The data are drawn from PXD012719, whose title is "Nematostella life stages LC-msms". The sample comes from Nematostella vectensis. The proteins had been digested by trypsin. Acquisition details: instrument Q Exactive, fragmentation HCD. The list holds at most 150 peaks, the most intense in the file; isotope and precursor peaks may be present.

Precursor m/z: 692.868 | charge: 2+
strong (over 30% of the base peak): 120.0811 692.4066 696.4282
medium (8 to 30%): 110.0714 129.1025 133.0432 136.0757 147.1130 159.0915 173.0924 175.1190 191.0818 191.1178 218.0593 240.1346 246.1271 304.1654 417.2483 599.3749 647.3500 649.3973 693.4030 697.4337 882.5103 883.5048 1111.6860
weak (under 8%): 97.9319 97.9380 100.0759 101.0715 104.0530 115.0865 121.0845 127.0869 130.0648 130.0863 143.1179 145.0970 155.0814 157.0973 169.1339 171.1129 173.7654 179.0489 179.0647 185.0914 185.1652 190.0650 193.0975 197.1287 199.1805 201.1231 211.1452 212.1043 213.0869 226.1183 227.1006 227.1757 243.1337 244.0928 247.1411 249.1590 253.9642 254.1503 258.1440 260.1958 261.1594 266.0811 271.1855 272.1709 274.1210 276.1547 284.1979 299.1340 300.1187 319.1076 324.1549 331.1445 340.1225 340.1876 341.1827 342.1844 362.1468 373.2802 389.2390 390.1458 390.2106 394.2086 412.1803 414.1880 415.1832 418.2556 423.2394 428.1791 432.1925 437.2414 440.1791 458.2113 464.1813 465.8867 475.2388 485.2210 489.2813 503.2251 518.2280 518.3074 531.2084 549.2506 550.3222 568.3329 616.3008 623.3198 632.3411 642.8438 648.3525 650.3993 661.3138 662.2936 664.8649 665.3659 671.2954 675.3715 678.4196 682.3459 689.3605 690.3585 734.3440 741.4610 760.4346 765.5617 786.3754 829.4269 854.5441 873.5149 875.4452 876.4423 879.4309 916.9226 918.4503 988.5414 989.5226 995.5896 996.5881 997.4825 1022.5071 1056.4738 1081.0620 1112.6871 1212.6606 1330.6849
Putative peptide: ATGC[+57.0215]LWPPEILK
Certainty: 99%
Other candidates: none close
Modifications: carbamidomethylation on C4
Explained intensity: 35%
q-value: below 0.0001
Source protein: RING-type E3 ubiquitin transferase (NEMVEDRAFT_v1g244505, A7SDG7)
Protein positions: 392-403
Species: Nematostella vectensis
Order not fixed by the main ion series: A1-T2, G3-C4, P8-E9
Labelled peaks: 129.1025 is y1-H2O, 130.0863 is y1-NH3, 133.0432 is immonium C(cam), 145.0970 is a2, 147.1130 is y1, 155.0814 is b2-H2O, 159.0915 is immonium W, 173.0924 is b2, 212.1043 is b3-H2O, 260.1958 is y2, 319.1076 is internal-TGC[+57.0215], 324.1549 is internal-PPE, 331.1445 is internal-GC[+57.0215]L, 340.1876 is internal-PEI, 362.1468 is a4, 373.2802 is y3, 390.1458 is b4, 432.1925 is internal-TGC[+57.0215]L, 437.2414 is internal-PPEI, 485.2210 is b5-H2O, 503.2251 is b5, 550.3222 is internal-PPEIL, 599.3749 is y5, 671.2954 is b6-H2O, 678.4196 is y6-H2O, 696.4282 is y6, 697.4337 is y6 isotope, 882.5103 is y7, 995.5896 is y8, 996.5881 is y8 isotope, 1212.6606 is y10